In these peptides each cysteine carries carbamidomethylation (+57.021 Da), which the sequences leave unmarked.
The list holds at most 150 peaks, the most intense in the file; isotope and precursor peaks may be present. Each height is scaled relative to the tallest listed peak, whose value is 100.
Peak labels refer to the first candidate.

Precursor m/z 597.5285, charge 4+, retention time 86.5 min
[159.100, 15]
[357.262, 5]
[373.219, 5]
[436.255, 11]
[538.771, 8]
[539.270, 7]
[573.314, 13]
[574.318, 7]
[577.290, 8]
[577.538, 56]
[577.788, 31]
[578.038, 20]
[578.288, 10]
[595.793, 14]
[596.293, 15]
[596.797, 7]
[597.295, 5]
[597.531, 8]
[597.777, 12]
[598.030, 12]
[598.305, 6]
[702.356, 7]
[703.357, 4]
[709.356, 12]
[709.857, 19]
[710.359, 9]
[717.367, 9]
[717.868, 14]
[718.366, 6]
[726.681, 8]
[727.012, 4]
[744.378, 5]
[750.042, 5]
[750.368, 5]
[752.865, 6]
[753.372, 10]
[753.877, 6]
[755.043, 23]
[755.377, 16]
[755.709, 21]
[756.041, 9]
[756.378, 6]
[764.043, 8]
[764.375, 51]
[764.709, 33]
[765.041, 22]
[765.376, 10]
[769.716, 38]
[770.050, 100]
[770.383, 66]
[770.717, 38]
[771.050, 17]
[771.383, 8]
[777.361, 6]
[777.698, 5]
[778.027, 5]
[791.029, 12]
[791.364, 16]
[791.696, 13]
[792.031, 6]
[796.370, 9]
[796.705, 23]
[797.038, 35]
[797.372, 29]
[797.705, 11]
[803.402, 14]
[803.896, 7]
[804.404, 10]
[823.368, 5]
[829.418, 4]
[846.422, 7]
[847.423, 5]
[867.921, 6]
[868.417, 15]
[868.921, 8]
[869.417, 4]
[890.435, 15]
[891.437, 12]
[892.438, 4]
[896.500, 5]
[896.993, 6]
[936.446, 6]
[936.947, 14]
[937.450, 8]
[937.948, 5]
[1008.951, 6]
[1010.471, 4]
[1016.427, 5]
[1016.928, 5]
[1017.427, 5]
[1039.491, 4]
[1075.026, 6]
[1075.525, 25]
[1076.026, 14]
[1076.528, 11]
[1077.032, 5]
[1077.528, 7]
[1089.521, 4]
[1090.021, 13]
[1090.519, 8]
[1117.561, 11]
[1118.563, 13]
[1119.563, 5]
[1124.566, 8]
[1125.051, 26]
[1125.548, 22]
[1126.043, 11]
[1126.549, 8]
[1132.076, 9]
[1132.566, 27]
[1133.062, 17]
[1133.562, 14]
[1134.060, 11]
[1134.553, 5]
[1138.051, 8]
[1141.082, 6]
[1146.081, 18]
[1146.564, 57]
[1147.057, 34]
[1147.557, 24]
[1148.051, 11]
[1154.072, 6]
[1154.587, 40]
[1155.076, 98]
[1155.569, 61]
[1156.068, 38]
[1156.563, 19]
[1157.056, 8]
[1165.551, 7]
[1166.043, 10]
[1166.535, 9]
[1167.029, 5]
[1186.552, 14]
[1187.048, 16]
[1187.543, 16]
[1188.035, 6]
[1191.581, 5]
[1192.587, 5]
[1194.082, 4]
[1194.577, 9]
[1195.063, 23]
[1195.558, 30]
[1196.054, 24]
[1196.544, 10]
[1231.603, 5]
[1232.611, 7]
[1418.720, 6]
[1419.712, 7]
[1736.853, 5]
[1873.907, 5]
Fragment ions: 357.262 is z3, 829.418 is z7, 373.219 is c3, 744.378 is c6, 1016.427 is c17^2+, 597.531 is prec^4+, 796.370 is prec^3+, 597.777 is prec^4+ isotope, 598.030 is prec^4+ 2nd isotope, 796.705 is prec^3+ isotope, 797.038 is prec^3+ 2nd isotope, 797.372 is prec^3+ 3rd isotope, 1016.928 is c17^2+ isotope, 1017.427 is c17^2+ 2nd isotope
Plausible peptides:
1) QLNSFHSVM[Oxidation]CQHGMDPELIK - probable, 85%
2) QLNSFHSVMCQHGM[Oxidation]DPELIK - outside chance, 5%
Too few site-determining ions to place the modification firmly.
Elemental formula: C101H159N29O32S3 | Monoisotopic mass: 2386.0868 Da | Precursor error: -0.8 ppm | Bonds covered: 4 of 19 | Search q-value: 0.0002 | From protein: Unconventional myosin-Va (Myo5a, Q99104) | Protein positions: 1665-1684

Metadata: Species: Mus musculus. Proteins were cut into peptides with trypsin. Spectra were recorded on LTQ Orbitrap Elite using ETD fragmentation.